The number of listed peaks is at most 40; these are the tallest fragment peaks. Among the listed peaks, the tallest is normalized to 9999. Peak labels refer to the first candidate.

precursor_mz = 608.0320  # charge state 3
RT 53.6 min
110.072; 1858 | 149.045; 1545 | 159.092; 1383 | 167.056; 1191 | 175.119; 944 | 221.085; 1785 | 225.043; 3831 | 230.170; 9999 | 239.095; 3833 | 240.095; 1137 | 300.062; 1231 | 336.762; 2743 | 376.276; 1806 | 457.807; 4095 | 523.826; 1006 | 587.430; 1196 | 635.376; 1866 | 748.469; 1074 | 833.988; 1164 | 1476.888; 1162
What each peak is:
ion	m/z
y1	376.28
y3	635.38
b1	587.43
b4^2	457.81
tag ion	230.17
Peptide: [+229.1629]-K[+229.1629]IVDC[+57.0215]LMQK[+229.1629]
Match probability: 99%
Monoisotopic mass: 1821.0825 Da; Precursor error: -4.6 ppm; Backbone bonds with an ion: 4 of 8; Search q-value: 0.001; Source protein: Uncharacterized protein ces2b (ces2b, A0A8M9PZ17); Location: 283-291; Protein's organism: Danio rerio; Neutral mass: 1821.074 Da; Order taken from the database: I2-D4, C5-L6, M7-Q8

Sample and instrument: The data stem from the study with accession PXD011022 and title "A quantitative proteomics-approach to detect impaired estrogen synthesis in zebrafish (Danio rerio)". The specimen is from Danio rerio. Conditions of this sample: material: liver; time: 21 days exposure. Digestion protease: trypsin. The mass spectrometer was Q Exactive.